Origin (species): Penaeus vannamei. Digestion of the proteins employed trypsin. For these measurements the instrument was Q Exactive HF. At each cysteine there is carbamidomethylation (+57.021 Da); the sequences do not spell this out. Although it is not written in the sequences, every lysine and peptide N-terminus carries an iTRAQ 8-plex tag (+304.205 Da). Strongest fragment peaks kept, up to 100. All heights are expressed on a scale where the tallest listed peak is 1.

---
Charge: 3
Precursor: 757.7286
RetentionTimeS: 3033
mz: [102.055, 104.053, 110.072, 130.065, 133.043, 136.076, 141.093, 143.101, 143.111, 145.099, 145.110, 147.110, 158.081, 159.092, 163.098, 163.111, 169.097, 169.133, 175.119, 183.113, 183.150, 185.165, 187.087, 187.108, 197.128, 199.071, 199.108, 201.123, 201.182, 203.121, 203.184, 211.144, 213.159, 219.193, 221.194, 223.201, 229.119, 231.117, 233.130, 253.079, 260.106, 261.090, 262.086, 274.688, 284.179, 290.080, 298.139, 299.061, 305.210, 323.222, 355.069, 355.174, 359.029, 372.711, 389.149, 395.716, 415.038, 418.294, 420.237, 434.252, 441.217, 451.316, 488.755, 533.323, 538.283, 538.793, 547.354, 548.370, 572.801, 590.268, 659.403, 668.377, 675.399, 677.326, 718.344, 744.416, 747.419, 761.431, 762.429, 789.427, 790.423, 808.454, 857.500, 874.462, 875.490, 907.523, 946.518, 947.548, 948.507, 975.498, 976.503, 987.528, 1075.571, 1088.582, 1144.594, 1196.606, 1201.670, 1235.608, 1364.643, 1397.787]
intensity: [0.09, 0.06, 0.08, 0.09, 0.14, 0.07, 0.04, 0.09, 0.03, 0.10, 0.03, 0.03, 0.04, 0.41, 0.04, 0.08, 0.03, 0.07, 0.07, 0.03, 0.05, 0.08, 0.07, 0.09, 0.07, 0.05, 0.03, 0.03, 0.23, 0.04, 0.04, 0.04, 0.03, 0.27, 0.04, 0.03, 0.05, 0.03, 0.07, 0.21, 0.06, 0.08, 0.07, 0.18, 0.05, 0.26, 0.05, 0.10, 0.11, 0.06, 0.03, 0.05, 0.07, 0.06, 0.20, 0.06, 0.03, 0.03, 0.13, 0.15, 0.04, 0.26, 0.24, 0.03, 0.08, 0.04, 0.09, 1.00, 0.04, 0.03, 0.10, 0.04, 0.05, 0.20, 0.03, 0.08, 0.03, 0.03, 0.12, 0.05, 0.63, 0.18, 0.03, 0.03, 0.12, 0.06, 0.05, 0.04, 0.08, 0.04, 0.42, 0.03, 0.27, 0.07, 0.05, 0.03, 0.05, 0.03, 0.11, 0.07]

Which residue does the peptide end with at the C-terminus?
That is lysine (K).

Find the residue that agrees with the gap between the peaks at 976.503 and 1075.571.
Observed 99.068, residue mass 99.068, matched to valine (V).

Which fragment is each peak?
102.055 (immonium E), 104.053 (immonium M), 133.043 (immonium C(cam)), 159.092 (immonium W), 274.688 (y2^2), 305.210 (cleaved tag), 389.149 (int VCE), 420.237 (b1), 451.316 (y1), 548.370 (y2), 659.403 (y3-18), 762.429 (a4), 790.423 (b4), 808.454 (y4), 907.523 (y5), 948.507 (a5), 976.503 (b5), 1075.571 (b6), 1196.606 (y7), 1235.608 (b7), 1364.643 (b8)

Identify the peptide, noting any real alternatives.
DQELWVCEVMEPK
How sure: near certain, 99%

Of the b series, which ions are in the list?
b1, b4, b5, b6, b7 and b8.

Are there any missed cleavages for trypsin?
Zero missed sites.

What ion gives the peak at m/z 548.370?
That's y2 at m/z 548.370, in other words the last 2 residues (PK), charge 1+.